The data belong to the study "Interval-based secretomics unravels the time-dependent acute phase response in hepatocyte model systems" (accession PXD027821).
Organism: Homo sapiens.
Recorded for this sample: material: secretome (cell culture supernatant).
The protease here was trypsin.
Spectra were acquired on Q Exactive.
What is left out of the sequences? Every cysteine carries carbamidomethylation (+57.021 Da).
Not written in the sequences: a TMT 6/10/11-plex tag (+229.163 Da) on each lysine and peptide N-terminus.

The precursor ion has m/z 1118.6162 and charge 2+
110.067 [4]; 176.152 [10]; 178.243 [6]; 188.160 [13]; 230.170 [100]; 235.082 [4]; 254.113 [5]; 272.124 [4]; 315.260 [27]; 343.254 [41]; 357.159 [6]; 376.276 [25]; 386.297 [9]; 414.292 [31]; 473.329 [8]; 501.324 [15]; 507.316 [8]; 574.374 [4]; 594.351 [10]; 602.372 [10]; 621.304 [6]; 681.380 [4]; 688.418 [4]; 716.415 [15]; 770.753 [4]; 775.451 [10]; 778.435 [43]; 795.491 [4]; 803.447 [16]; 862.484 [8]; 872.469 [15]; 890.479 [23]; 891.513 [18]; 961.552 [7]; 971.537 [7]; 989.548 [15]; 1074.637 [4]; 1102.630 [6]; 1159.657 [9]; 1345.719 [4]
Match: LASTNSSVLGADLPSSMK (99%)
PTMs: only the fixed ones | Molecular formula: C90[13C]8H168N22[15N]2O32S | Calculated monoisotopic mass: 2235.2186 Da | Precursor error: -0.3 ppm | Protein's organism: Homo sapiens | Neutral mass: 2235.218 Da
Identified fragments: 376.276 [y1], 507.316 [y2], 594.351 [y3], 681.380 [y4], 778.435 [y5], 891.513 [y6], 343.254 [b1], 414.292 [b2], 501.324 [b3], 602.372 [b4], 716.415 [b5], 803.447 [b6], 890.479 [b7], 989.548 [b8], 1102.630 [b9], 1159.657 [b10], 1345.719 [b12], 872.469 [b7-H2O], 971.537 [b8-H2O], 315.260 [a1], 386.297 [a2], 473.329 [a3], 574.374 [a4], 688.418 [a5], 775.451 [a6], 862.484 [a7], 961.552 [a8], 1074.637 [a9], 254.113 [int PSS-H2O], 272.124 [int PSS], 230.170 [whole tag]